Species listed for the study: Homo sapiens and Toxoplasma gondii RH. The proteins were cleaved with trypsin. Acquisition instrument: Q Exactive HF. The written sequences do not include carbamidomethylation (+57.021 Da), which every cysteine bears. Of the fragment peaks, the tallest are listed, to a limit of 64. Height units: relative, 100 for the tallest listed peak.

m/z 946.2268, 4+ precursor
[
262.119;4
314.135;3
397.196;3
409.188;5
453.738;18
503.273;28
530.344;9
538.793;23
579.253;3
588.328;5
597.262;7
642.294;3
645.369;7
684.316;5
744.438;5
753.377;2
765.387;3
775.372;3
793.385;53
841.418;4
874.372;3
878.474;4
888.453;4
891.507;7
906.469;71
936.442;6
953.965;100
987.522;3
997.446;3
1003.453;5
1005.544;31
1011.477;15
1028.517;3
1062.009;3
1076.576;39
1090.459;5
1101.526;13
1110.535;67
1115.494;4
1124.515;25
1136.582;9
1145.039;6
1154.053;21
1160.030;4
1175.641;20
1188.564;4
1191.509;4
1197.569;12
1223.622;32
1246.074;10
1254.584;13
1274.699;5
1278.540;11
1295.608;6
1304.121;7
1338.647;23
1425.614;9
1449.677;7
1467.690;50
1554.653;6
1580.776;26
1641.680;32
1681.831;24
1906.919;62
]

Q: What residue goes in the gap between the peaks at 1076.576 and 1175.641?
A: Peak-to-peak difference 99.065; matches valine (V), residue mass 99.068.

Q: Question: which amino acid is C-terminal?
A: Arginine (R)

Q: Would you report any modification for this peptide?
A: The answer is no.

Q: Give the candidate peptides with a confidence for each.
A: VHSEGSPVIVAVVNSSPTDPQTIEDSMNFVDNLKR
Confidence in the match: almost certain

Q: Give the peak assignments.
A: 262.119 [int NF], 314.135 [int PTD], 397.196 [b(8)++], 453.738 [b(9)++], 503.273 [b(10)++], 530.344 [y(4)], 538.793 [b(11)++], 579.253 [b(6)-H2O], 588.328 [b(12)++], 597.262 [b(6)], 645.369 [y(5)], 744.438 [y(6)], 765.387 [a(8)], 775.372 [b(8)-H2O], 793.385 [b(8)], 841.418 [y(14)++], 878.474 [a(9)], 888.453 [b(9)-H2O], 891.507 [y(7)], 906.469 [b(9)], 953.965 [y(16)++], 987.522 [b(10)-H2O], 1005.544 [b(10)], 1011.477 [y(17)++], 1062.009 [y(18)++], 1076.576 [b(11)], 1101.526 [y(19)-H2O++], 1110.535 [y(19)++], 1136.582 [y(9)], 1145.039 [y(20)-H2O++], 1154.053 [y(20)++], 1175.641 [b(12)], 1188.564 [y(21)-H2O++], 1197.569 [y(21)++], 1223.622 [y(10)], 1246.074 [y(22)-NH3++], 1254.584 [y(22)++], 1274.699 [b(13)], 1295.608 [y(23)-NH3++], 1304.121 [y(23)++], 1338.647 [y(11)], 1449.677 [y(12)-H2O], 1467.690 [y(12)], 1580.776 [y(13)], 1681.831 [y(14)], 1906.919 [y(16)]

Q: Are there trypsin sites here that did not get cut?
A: 1 missed: after K34.

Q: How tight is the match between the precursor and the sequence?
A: The m/z should be 946.2230 in theory, so the error is +4.0 ppm.